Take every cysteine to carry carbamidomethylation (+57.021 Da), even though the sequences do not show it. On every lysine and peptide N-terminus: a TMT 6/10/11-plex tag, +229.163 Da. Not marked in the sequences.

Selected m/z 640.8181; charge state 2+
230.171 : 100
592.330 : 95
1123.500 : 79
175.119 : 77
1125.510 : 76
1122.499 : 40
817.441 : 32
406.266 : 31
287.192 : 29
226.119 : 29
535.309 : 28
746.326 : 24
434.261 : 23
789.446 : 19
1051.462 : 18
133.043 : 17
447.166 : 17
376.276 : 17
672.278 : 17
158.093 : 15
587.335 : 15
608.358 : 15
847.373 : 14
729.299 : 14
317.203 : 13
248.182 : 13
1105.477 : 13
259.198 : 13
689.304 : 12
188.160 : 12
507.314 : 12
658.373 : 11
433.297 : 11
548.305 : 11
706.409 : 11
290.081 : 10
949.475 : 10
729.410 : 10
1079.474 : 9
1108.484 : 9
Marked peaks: [(133.04, "imm C(cam)"), (158.09, "y_1-NH3"), (175.12, "y_1"), (226.12, "internal PQ"), (230.17, "tag ion"), (259.20, "a_1"), (287.19, "b_1"), (290.08, "internal CE"), (406.27, "a_2"), (434.26, "b_2"), (447.17, "y_3-NH3"), (507.31, "a_3"), (535.31, "b_3"), (592.33, "b_4"), (672.28, "y_5-NH3"), (689.30, "y_5"), (729.30, "y_6-NH3"), (746.33, "y_6"), (789.45, "a_6"), (817.44, "b_6"), (847.37, "y_7")]
Best match: GFTGPQCER
Match confidence: 99%
PTMs: only the fixed ones
Formula: C51[13C]4H86N15[15N]O17S
Calculated monoisotopic mass: 1279.6182 Da
Intensity explained: 62%
Backbone bonds with an ion: 6 of 8
Observed mass: 1279.622 Da
Residues whose order the peaks leave open: P5-Q6, C7-E8

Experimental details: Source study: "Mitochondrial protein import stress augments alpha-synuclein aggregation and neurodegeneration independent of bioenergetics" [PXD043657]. Source species: Mus musculus. Sample conditions: material: spinal cord, Triton X-100 insoluble fraction; extract: 0.5% Triton X-100 insoluble fraction. Cleaved with trypsin. Instrument = Orbitrap Fusion Lumos.